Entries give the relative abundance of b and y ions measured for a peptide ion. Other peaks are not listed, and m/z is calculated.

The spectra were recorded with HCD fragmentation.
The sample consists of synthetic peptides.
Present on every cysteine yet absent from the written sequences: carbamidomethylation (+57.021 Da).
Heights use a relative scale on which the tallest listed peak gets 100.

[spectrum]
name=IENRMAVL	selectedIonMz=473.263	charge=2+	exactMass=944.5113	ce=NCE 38
peak_mz,abundance,assignment
132.102,52.4,y1
231.170,9.8,y2
243.134,13.2,b2
257.143,14.9,b4 2+
513.278,37.3,b4
644.318,36.2,b5
703.392,59.0,y6
715.356,100.0,b6
814.424,24.6,b7
832.435,59.5,y7

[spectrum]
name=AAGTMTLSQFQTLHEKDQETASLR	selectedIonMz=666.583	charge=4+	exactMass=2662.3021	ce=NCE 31
peak_mz,abundance,assignment
143.081,57.0,b2
175.119,36.9,y1
200.103,26.7,b3
288.203,5.9,y2
301.151,21.0,b4
375.235,13.0,y3
446.272,15.6,y4
524.275,8.2,y9 2+
547.320,35.9,y5
644.325,8.1,y16 3+
657.326,61.2,y11 2+
673.336,35.9,y17 3+
676.362,21.0,y6
706.337,8.4,b19 3+
711.031,11.6,y18 3+
713.868,17.5,y12 2+
744.713,10.8,y19 3+
764.392,48.1,y13 2+
804.421,56.7,y7
828.421,27.9,y14 2+
901.955,67.7,y15 2+
919.448,37.0,y8
965.984,22.7,y16 2+
1009.500,100.0,y17 2+
1047.543,20.7,y9
1066.043,24.2,y18 2+
1116.566,23.1,y19 2+
1176.585,20.6,y10
1313.644,23.7,y11

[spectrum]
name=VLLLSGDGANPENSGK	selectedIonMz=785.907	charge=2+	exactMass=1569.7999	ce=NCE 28
peak_mz,abundance,assignment
147.113,7.9,y1
204.134,4.1,y2
213.160,84.7,b2
291.166,8.0,y3
326.244,75.0,b3
405.209,10.7,y4
437.207,3.1,y9 2+
439.328,11.1,b4
526.360,4.9,b5
566.747,8.8,y12 2+
623.289,4.7,y13 2+
631.305,49.4,y6
679.831,9.5,y14 2+
745.348,20.2,y7
816.385,9.1,y8
873.406,24.2,y9
940.510,8.1,b10
988.433,14.4,y10
1045.454,47.8,y11
1132.487,100.0,y12
1245.571,37.0,y13
1358.655,17.7,y14

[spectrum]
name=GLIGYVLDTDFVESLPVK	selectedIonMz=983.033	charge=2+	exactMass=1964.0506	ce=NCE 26
peak_mz,abundance,assignment
147.113,7.3,y1
171.113,3.2,b2
246.181,2.7,y2
284.197,7.3,b3
341.218,11.2,b4
343.234,100.0,y3
456.318,11.2,y4
504.282,27.4,b5
543.350,14.9,y5
603.350,37.6,b6
672.393,17.6,y6
716.434,13.4,b7
771.461,7.1,y7
812.927,0.9,y14 2+
831.461,6.4,b8
897.980,11.2,y16 2+
918.529,10.4,y8
932.509,6.1,b9
1033.556,14.5,y9
1047.536,3.3,b10
1134.604,18.2,y10
1194.604,1.4,b11
1249.631,49.8,y11
1293.672,4.8,b12
1362.715,57.7,y12
1422.715,2.3,b13
1461.784,26.2,y13
1509.747,1.5,b14
1622.831,4.9,b15
1624.847,4.6,y14
1681.868,5.0,y15

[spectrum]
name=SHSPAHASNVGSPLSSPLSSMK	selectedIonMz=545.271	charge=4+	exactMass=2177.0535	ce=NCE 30
peak_mz,abundance,assignment
147.113,42.7,y1
225.098,20.4,b2
331.681,39.9,y6 2+
365.185,9.2,y3
375.197,7.4,y7 2+
445.199,26.7,b9 2+
452.217,14.7,y4
494.733,19.3,b10 2+
523.244,42.0,b11 2+
565.301,13.9,y5
566.760,100.0,b12 2+
615.286,13.1,b13 2+
662.354,61.8,y6
702.364,13.0,y14 2+
749.386,22.1,y7
836.418,68.2,y8
949.502,9.6,y9
977.489,10.3,y20 2+

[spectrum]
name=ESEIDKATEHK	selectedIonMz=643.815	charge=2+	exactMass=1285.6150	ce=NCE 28
peak_mz,abundance,assignment
147.113,47.9,y1
217.082,20.3,b2
284.172,99.4,y2
346.124,67.7,b3
357.201,7.2,y6 2+
413.214,25.2,y3
414.714,7.7,y7 2+
459.209,10.9,b4
471.256,30.9,y8 2+
514.262,28.2,y4
535.777,55.6,y9 2+
570.762,90.0,b10 2+
574.235,19.7,b5
579.293,91.7,y10 2+
585.299,60.2,y5
702.330,6.4,b6
713.394,70.5,y6
773.368,14.7,b7
828.421,100.0,y7
874.415,10.9,b8
941.505,48.1,y8
1003.458,47.9,b9
1070.548,18.2,y9
1140.517,38.6,b10
1157.580,2.6,y10

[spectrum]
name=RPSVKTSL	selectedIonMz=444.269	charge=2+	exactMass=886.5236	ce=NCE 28
peak_mz,abundance,assignment
132.102,15.2,y1
219.134,60.6,y2
254.161,5.4,b2
317.692,2.8,y6 2+
320.182,12.9,y3
335.206,36.8,b6 2+
341.193,2.8,b3
378.722,57.2,b7 2+
440.262,29.3,b4
448.277,9.1,y4
568.357,100.0,b5
634.377,3.7,y6
669.404,42.8,b6
731.430,10.9,y7
756.436,7.8,b7

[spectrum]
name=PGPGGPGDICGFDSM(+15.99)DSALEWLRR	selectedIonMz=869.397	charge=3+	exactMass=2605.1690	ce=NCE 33
peak_mz,abundance,assignment
155.081,70.3,b2
175.119,48.5,y1
309.156,28.3,b4
315.695,23.3,y4 2+
366.177,54.9,b5
472.277,100.0,y7 2+
515.793,82.0,y8 2+
630.383,14.4,y4
635.278,28.8,b8
690.340,38.8,y11 2+
748.362,42.1,b9
849.899,19.2,y14 2+
929.914,23.6,y15 2+
986.456,49.1,y16 2+
1030.579,29.1,y8
1072.480,16.9,y18 2+
1121.007,53.1,y19 2+
1149.518,34.9,y20 2+
1178.028,21.4,y21 2+
1255.065,20.7,y23 2+

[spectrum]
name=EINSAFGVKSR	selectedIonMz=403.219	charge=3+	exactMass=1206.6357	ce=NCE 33
peak_mz,abundance,assignment
175.119,27.8,y1
195.627,2.2,y3 2+
243.134,2.8,b2
245.161,3.6,y4 2+
262.151,19.7,y2
273.672,27.2,y5 2+
347.206,77.1,y6 2+
382.724,21.0,y7 2+
390.246,41.6,y3
426.240,36.8,y8 2+
483.262,15.3,y9 2+
489.314,16.8,y4
539.804,1.1,y10 2+
546.336,100.0,y5
693.404,73.0,y6
764.441,17.3,y7
851.473,5.9,y8